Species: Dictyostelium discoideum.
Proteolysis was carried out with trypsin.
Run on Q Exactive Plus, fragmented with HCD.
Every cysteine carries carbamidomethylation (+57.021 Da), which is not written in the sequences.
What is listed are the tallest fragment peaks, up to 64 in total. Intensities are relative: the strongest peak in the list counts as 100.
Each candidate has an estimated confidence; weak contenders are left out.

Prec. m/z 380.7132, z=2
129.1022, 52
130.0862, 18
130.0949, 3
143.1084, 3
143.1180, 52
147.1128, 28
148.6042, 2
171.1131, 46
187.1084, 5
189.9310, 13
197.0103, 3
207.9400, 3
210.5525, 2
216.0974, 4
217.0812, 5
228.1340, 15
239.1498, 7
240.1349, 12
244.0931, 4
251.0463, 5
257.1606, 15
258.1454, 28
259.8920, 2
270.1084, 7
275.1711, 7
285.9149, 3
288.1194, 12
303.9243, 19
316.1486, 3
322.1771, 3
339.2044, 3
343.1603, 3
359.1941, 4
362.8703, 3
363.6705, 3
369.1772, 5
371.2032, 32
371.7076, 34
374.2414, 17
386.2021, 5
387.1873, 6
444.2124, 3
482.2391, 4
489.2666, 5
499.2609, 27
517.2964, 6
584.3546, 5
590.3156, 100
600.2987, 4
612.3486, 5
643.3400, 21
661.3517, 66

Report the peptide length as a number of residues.
Peptide length = 7 residues.

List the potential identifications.
1) VATDVQK | very high

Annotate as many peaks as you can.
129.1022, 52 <y1-H2O>
130.0862, 18 <y1-NH3>
130.0949, 3 <n/a>
143.1084, 3 <n/a>
143.1180, 52 <a2>
147.1128, 28 <y1>
148.6042, 2 <n/a>
171.1131, 46 <b2>
187.1084, 5 <n/a>
189.9310, 13 <n/a>
197.0103, 3 <n/a>
207.9400, 3 <n/a>
210.5525, 2 <n/a>
216.0974, 4 <n/a>
217.0812, 5 <internal TD>
228.1340, 15 <internal VQ>
239.1498, 7 <n/a>
240.1349, 12 <n/a>
244.0931, 4 <n/a>
251.0463, 5 <n/a>
257.1606, 15 <y2-H2O>
258.1454, 28 <y2-NH3>
259.8920, 2 <n/a>
270.1084, 7 <internal ATD-H2O>
275.1711, 7 <y2>
285.9149, 3 <n/a>
288.1194, 12 <internal ATD>
303.9243, 19 <n/a>
316.1486, 3 <internal TDV>
322.1771, 3 <y6-H2O++>
339.2044, 3 <n/a>
343.1603, 3 <internal DVQ>
359.1941, 4 <a4>
362.8703, 3 <n/a>
363.6705, 3 <n/a>
369.1772, 5 <b4-H2O>
371.2032, 32 <n/a>
371.7076, 34 <parent-H2O++>
374.2414, 17 <y3>
386.2021, 5 <n/a>
387.1873, 6 <b4>
444.2124, 3 <internal TDVQ>
482.2391, 4 <n/a>
489.2666, 5 <y4>
499.2609, 27 <n/a>
517.2964, 6 <n/a>
584.3546, 5 <n/a>
590.3156, 100 <y5>
600.2987, 4 <n/a>
612.3486, 5 <n/a>
643.3400, 21 <y6-H2O>
661.3517, 66 <y6>